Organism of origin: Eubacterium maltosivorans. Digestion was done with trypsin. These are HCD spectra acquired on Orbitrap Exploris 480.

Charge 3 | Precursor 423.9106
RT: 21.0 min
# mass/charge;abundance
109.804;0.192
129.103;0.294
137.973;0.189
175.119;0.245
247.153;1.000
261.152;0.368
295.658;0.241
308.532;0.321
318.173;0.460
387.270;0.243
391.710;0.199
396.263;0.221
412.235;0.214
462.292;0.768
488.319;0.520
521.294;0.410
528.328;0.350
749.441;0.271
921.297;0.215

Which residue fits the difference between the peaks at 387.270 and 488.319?
The gap is 101.049, which matches threonine (T), residue mass 101.048.

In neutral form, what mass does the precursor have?
Applying (m/z − 1.00728) × 3 yields 1268.710 Da.

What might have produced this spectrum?
IRGGHNFTLVR
Certainty: 99%

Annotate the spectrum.
488.319 y4, 318.173 b6++, 521.294 b5, 261.152 b5++, 749.441 y6, 175.119 y1, 387.270 y3, 391.710 b7++

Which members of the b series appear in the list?
b5, b6 and b7.

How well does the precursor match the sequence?
The computed m/z is 423.9107; the error is therefore -0.2 ppm.

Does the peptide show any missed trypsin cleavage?
1, after R2.

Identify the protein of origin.
2-oxoacid:acceptor oxidoreductase subunit alpha (CPZ25_016880, A0A4P9CBB2), residues 42 to 52.